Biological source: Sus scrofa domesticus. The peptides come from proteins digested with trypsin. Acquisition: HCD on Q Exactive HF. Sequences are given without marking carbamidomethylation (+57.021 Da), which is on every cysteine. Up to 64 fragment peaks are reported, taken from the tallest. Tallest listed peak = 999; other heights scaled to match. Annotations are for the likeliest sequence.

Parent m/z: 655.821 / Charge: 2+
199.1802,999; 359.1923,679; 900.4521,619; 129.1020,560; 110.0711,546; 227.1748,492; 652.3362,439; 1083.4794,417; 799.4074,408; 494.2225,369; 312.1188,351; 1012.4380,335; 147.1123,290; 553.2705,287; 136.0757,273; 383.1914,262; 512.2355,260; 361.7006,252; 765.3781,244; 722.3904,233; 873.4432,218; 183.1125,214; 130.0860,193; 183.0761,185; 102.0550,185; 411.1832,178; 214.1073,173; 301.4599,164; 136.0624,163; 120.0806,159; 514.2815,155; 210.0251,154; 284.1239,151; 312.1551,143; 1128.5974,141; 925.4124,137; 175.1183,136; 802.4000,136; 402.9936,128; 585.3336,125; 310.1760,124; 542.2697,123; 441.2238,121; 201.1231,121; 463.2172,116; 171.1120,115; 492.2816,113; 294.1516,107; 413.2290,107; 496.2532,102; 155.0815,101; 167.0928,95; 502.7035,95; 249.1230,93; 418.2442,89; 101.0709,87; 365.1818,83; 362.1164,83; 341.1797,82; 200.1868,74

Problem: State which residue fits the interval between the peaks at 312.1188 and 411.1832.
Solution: The step is 99.0644; valine (V) has residue mass 99.0684 and matches it.

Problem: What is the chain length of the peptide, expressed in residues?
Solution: 12 residues.

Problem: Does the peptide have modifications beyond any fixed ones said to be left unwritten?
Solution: Yes, this peptide carries cyclisation to pyroglutamate on the N-terminus.

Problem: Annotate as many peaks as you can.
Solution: {"101.0709": "imm(Q)", "102.0550": "imm(E)", "110.0711": "imm(H)", "120.0806": "imm(F)", "129.1020": "y1-H2O", "130.0860": "y1-NH3", "147.1123": "y1", "155.0815": "a2", "183.0761": "b2", "284.1239": "a3", "312.1188": "b3", "341.1797": "y3-H2O", "359.1923": "y3", "383.1914": "a4", "411.1832": "b4", "441.2238": "FVGH internal", "494.2225": "b5-H2O", "496.2532": "y4", "512.2355": "b5", "553.2705": "y5", "652.3362": "y6", "799.4074": "y7", "900.4521": "y8"}

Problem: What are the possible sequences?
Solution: [-17.0265]-QAEVTFVGHPDK
Estimated confidence: very strong, 99%

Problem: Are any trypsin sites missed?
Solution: No, none.

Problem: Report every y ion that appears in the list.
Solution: y1, y3, y4, y5, y6, y7 and y8.